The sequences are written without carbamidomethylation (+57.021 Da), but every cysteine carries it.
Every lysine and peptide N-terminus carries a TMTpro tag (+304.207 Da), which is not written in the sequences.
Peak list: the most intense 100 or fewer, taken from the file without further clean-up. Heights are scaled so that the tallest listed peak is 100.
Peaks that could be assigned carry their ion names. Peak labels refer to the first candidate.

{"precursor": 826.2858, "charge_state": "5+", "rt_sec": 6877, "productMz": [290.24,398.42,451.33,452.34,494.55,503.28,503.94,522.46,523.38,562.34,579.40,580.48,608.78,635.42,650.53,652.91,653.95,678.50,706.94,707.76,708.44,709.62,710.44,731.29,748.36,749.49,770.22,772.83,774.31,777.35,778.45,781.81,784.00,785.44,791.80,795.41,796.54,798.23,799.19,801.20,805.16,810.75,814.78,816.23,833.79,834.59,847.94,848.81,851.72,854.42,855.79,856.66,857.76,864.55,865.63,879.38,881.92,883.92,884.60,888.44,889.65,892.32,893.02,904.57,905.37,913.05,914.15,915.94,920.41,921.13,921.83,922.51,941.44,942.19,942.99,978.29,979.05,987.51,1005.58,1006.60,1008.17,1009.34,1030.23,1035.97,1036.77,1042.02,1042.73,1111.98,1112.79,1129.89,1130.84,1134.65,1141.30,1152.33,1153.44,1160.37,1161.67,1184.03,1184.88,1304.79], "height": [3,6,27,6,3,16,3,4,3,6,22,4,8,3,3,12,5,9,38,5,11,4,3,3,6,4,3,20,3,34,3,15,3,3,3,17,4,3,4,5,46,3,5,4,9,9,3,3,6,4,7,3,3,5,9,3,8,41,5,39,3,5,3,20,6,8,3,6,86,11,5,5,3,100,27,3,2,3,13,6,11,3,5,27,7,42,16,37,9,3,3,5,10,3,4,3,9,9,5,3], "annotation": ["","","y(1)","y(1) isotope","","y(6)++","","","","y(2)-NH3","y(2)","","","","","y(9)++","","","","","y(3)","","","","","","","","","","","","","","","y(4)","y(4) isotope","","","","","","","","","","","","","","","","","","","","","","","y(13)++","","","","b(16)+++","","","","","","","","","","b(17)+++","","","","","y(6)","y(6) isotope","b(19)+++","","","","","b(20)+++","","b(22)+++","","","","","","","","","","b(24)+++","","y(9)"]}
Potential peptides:
1. KPLPDHVSIVEPKDEILPTTPISEQK | near certain
Monoisotopic mass: 4126.4036 Da | Bonds covered: 9 of 25 | Protein: Small ribosomal subunit protein uS3 (RPS3, P23396) | Location: 202-227 | Taxon: Homo sapiens | Order not fixed by the main ion series: K1-K13, D14-I16, P18-T19, P21-I22

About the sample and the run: The sample under study is from Homo sapiens. The protease here was trypsin. Recorded with CID fragmentation (instrument: Orbitrap Fusion). Fragments were measured at unit resolution, so match them within 0.5 m/z.